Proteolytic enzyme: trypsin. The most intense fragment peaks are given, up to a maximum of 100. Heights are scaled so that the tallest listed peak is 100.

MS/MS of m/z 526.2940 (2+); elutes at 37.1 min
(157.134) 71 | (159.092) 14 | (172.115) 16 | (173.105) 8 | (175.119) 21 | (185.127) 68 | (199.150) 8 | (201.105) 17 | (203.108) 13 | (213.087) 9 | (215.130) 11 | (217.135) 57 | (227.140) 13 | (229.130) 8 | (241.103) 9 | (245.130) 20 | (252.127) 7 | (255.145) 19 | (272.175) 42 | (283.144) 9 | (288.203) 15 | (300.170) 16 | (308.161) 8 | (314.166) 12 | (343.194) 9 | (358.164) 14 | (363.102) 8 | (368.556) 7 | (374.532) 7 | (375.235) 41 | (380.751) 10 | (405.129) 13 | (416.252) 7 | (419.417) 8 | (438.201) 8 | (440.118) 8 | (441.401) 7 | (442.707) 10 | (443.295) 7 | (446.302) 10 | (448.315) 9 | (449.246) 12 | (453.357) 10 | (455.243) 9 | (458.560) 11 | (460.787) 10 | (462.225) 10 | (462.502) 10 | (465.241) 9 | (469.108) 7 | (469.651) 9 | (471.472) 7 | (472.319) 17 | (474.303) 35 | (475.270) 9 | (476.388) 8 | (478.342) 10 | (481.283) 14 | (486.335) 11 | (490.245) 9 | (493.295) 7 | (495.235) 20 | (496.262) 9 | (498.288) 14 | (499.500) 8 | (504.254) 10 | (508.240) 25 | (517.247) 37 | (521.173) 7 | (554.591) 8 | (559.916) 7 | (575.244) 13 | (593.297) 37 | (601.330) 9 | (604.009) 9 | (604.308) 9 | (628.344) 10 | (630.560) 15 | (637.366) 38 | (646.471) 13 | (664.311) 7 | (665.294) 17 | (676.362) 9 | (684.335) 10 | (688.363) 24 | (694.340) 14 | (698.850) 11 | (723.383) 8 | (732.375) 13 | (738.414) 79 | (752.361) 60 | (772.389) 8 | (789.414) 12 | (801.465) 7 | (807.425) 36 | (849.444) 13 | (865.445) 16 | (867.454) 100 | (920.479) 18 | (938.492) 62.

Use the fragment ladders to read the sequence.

Precursor: m/z 526.2940; charge: 2+; neutral mass: 1050.573 Da.

The y series goes from the C-terminus, and its starting value is water plus a proton (19.018):
y1 175.119: +156.101 = R
y2 288.203: +113.084 = L/I
y3 375.235: +87.032 = S
y4 474.303: +99.068 = V
y5 637.366: +163.063 = Y
y6 738.414: +101.048 = T
y7 867.454: +129.040 = E
y8 938.492: +71.038 = A
Going from the last y ion to the whole peptide (MH+): 113.09 = L/I

The assignment is LAETYVSLR, and calculation gives its mass as 1050.571 Da. The mass differences alone cannot distinguish L from I.

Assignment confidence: 99%
Interpreted peaks: {"867.454": "y7", "738.414": "y6", "157.134": "a2", "185.127": "b2", "938.492": "y8", "375.235": "y3", "637.366": "y5", "474.303": "y4", "175.119": "y1", "920.479": "y8-H2O", "288.203": "y2", "849.444": "y7-H2O"}